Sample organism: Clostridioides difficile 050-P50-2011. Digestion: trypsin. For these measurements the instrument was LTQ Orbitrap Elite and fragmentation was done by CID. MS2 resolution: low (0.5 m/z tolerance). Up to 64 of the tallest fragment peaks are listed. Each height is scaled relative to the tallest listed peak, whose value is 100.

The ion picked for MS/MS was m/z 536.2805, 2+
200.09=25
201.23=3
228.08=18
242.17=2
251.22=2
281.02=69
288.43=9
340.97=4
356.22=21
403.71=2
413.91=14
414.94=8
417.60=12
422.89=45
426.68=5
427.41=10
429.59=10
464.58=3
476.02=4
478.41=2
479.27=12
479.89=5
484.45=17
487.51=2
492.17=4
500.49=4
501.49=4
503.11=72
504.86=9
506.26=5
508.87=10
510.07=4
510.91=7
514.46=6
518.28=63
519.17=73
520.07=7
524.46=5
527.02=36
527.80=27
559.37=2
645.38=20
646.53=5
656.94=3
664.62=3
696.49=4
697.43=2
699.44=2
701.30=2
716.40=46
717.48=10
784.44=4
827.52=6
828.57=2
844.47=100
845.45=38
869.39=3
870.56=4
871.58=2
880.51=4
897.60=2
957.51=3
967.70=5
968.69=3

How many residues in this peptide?
The peptide is 9 residues long.

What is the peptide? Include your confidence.
NIQANNELR
Reliability: firm, 99%

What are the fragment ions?
844.47 y7 | 716.40 y6 | 422.89 y7++ | 845.45 y7 iso1 | 527.02 prec-H2O++ | 200.09 a2 | 356.22 b3 | 645.38 y5 | 228.08 b2 | 413.91 y7-H2O++ | 479.27 y8++ | 427.41 b4 | 717.48 y6 iso1 | 288.43 y2 | 827.52 y7-NH3 | 646.53 y5 iso1 | 784.44 b7 | 880.51 b8-NH3 | 957.51 y8 | 897.60 b8 | 699.44 y6-NH3 | 828.57 y7-NH3 iso1

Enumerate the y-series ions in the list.
y2, y5, y6, y7 and y8.

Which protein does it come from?
Ion-translocating oxidoreductase complex subunit G (rnfG, A0AB74QAF6), residues 37 to 45.

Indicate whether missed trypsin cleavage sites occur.
No missed cleavages.

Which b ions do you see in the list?
b2, b3, b4, b7 and b8.